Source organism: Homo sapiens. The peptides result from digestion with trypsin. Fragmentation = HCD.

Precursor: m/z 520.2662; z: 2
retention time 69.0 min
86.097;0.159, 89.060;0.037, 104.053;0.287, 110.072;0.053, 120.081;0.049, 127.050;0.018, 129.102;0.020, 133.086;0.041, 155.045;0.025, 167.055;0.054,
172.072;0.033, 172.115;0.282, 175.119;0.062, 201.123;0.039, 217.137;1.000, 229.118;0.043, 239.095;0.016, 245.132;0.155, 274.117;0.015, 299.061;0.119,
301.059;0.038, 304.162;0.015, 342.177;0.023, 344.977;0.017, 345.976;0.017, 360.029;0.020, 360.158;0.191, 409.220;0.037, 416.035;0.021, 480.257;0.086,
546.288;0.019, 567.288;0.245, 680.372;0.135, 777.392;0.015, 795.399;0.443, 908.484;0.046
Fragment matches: {"175.119": "y1+", "409.220": "y3+", "480.257": "y4+", "567.288": "y5+", "680.372": "y6+", "795.399": "y7+", "908.484": "y8+", "245.132": "b2+", "360.158": "b3+", "777.392": "y7-H2O+", "217.137": "a2+", "201.123": "internal LS", "229.118": "internal ID", "86.097": "Imm-L/I", "104.053": "Imm-M", "120.081": "Imm-F"}
Call: MIDLSAFSR (confidence 99%)
Molecular formula: C45H74N12O14S
Monoisotopic mass: 1038.5168 Da
Mass error: +1.0 ppm
Intensity explained: 77%
Backbone bonds with an ion: 7 of 8
Observed mass: 1038.518 Da